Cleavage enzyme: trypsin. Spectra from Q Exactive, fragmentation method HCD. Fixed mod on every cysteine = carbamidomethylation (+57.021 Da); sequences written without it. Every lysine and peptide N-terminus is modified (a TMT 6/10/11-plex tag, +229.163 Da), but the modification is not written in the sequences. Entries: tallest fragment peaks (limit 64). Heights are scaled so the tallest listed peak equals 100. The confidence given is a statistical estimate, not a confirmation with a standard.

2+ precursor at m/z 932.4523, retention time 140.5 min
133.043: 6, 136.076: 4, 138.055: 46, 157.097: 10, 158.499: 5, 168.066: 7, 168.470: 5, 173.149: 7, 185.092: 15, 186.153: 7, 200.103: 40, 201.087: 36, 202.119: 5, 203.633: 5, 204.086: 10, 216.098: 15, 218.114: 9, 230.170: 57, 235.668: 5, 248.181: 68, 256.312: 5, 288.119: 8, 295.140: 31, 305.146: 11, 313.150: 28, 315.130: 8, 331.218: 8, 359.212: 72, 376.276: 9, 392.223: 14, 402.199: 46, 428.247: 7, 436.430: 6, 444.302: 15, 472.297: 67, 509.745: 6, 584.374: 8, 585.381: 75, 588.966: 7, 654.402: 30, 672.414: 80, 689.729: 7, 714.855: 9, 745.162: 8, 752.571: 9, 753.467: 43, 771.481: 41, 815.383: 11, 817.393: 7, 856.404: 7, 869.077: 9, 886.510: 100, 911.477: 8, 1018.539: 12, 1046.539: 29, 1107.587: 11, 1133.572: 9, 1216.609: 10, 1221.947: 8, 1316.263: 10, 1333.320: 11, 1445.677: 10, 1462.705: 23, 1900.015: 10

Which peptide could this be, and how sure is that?
EILSVDCSTNNPSQA, 99%

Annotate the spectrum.
218.114 (y2), 305.146 (y3), 402.199 (y4), 359.212 (b1), 472.297 (b2), 585.381 (b3), 672.414 (b4), 771.481 (b5), 886.510 (b6), 1046.539 (b7), 1133.572 (b8), 1462.705 (b11), 200.103 (y2-H2O), 201.087 (y2-NH3), 288.119 (y3-NH3), 654.402 (b4-H2O), 753.467 (b5-H2O), 1216.609 (b9-H2O), 1445.677 (b11-NH3), 331.218 (a1), 444.302 (a2), 1018.539 (a7), 157.097 (int PS-CO), 185.092 (int PS), 216.098 (int TN), 295.140 (int PSQ-H2O), 313.150 (int PSQ), 133.043 (Imm-C(cam)), 230.170 (cleaved tag)

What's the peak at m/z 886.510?
m/z 886.510 is due to b6, that is, the first 6 residues (EILSVD), charge 1+.